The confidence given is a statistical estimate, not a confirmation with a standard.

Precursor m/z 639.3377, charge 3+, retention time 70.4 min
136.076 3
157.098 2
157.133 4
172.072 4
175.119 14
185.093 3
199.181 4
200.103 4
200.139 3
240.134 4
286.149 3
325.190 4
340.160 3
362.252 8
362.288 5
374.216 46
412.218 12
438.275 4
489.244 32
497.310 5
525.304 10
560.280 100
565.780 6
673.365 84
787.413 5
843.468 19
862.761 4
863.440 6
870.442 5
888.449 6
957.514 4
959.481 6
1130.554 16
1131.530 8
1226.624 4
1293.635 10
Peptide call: SPLNLFDTANGLIADAQR
Probability correct: 0.99
Modifications: none
Molecular formula: C83H134N24O28
Monoisotopic mass: 1914.9799 Da
Share of listed intensity explained: 83%
Bonds covered: 12 of 17
Protein's organism: Dictyostelium discoideum
Peak annotations: a2 157.098 | int(NG) 172.072 | y1 175.119 | b2 185.093 | int(AQ) 200.103 | y2-NH3 286.149 | int(PLN) 325.190 | y3 374.216 | b4 412.218 | int(PLNL) 438.275 | y4 489.244 | a5 497.310 | b5 525.304 | y5 560.280 | y6 673.365 | y8 843.468 | b8-H2O 870.442 | b8 888.449 | y9 957.514 | b9 959.481 | b11 1130.554

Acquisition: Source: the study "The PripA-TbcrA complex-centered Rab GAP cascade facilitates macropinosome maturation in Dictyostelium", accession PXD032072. The sample comes from Dictyostelium discoideum. enzyme=trypsin. Setup: Q Exactive, HCD.